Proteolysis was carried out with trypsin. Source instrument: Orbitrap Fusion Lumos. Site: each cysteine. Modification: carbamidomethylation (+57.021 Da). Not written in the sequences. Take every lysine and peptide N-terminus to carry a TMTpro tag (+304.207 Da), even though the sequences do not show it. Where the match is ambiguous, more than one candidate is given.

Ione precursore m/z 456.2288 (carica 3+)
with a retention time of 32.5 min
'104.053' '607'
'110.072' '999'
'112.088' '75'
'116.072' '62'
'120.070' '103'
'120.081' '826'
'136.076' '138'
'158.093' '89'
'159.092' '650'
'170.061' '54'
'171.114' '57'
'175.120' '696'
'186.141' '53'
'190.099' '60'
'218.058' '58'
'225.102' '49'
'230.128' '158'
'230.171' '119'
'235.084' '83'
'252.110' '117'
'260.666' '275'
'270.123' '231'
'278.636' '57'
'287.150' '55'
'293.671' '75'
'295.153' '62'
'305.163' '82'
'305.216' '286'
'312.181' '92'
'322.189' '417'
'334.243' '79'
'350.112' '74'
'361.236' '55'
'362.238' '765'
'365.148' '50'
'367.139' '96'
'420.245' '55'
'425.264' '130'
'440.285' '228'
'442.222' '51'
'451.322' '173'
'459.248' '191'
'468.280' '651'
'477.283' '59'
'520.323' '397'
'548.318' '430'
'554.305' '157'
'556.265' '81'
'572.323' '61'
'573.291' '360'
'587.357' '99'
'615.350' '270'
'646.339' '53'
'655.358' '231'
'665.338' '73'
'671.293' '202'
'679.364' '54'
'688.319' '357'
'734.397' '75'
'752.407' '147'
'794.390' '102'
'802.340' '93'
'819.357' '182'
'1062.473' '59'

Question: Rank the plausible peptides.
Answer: GWMDNHFR, confident

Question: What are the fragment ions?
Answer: 104.053 imm M | 110.072 imm H | 112.088 imm R-17 | 120.081 imm F | 158.093 y1-17 | 159.092 imm W | 175.120 y1 | 230.128 y3^2 | 252.110 internal-NH | 278.636 y4-17^2 | 287.150 y4^2 | 305.163 y2-17 | 305.216 tag ion | 322.189 y2 | 334.243 a1 | 362.238 b1 | 367.139 internal-DNH | 442.222 y3-17 | 459.248 y3 | 520.323 a2 | 548.318 b2 | 556.265 y4-17 | 573.291 y4 | 671.293 y5-17 | 679.364 b3 | 688.319 y5 | 794.390 b4 | 802.340 y6-17 | 819.357 y6

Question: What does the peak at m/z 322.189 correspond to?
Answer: m/z 322.189 is due to y2, that is, the last 2 residues (FR), charge 1+.

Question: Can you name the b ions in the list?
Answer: b1, b2, b3 and b4.